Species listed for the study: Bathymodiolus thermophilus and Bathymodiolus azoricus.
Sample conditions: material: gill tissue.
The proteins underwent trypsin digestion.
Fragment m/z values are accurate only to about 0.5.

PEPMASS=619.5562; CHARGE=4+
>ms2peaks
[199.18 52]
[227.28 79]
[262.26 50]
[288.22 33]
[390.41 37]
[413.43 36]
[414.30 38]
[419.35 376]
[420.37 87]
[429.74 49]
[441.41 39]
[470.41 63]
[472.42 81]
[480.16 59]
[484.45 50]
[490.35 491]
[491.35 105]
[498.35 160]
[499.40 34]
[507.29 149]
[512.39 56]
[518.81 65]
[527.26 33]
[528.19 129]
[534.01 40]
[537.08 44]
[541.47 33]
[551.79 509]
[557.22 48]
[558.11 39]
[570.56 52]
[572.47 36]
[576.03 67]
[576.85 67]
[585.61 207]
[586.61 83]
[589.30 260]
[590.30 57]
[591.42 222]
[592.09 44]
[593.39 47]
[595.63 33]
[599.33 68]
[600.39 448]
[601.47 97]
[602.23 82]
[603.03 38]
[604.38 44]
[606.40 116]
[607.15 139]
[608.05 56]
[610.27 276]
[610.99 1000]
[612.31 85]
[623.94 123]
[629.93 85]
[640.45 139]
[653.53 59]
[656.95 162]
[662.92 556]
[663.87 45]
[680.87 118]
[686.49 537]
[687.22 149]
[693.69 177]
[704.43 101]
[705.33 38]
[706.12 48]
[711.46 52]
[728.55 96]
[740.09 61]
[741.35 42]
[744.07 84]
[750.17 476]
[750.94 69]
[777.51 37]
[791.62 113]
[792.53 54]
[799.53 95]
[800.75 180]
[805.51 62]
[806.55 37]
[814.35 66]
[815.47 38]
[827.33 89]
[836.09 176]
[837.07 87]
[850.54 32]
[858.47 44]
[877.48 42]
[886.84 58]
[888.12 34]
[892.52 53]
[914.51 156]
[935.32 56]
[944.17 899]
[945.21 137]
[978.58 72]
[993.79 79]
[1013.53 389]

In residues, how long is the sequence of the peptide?
Residues: 23.

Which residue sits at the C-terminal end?
Lysine (K).

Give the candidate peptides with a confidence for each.
DKQM[Oxidation]TEADHTVIITATDVAGNTK
Posterior probability: 0.99
Other possibilities: none

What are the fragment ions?
m/z 419.35: y4
m/z 420.37: y4 iso1
m/z 490.35: y5
m/z 491.35: y5 iso1
m/z 589.30: y6
m/z 590.30: y6 iso1
m/z 629.93: b17³⁺
m/z 662.92: b18³⁺
m/z 686.49: b19³⁺ or y7-H2O
m/z 693.69: b12²⁺ or y14-H2O²⁺
m/z 704.43: y7
m/z 705.33: y7 iso1
m/z 750.17: b13²⁺
m/z 791.62: b14-H2O²⁺
m/z 800.75: b14²⁺
m/z 805.51: y8
m/z 806.55: y8 iso1
m/z 836.09: b15²⁺
m/z 944.17: b17²⁺

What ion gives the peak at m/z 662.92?
m/z 662.92 is assigned as b18³⁺, that is, the first 18 residues (DKQMTEADHTVIITATDV), charge 3+.

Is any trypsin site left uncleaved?
No cut occurred after K2, so the count is 1.

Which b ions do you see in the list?
b13, b14, b15, b17 and b18.